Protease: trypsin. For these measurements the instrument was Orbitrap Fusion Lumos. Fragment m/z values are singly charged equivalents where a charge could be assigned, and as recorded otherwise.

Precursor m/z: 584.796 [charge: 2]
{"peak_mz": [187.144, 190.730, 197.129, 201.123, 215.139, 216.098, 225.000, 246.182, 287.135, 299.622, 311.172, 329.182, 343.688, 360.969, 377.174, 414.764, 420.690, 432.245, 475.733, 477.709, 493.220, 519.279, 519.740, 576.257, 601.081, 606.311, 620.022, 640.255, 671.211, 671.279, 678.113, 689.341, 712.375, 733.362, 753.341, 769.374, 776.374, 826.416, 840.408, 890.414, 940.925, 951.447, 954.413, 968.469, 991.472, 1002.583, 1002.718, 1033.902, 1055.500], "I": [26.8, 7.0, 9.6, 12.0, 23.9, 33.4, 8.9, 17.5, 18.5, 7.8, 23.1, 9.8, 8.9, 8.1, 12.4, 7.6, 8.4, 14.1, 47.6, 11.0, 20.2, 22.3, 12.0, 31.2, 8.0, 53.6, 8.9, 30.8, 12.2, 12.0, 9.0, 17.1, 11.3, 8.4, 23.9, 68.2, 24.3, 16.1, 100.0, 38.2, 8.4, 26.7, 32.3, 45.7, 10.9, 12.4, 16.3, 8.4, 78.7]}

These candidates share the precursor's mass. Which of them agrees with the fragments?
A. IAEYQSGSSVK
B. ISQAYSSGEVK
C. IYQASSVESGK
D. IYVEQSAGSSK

Candidate B, ISQAYSSGEVK.

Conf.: 99%
Assignments: 201.123: b2, 216.098: int(SQ), 246.182: y2, 287.135: int(SQA), 311.172: b3-H2O, 329.182: b3, 432.245: y4, 475.733: y9-H2O++, 519.279: y5, 519.740: y10-NH3++, 606.311: y6, 769.374: y7, 840.408: y8, 951.447: y9-NH3, 968.469: y9, 1055.500: y10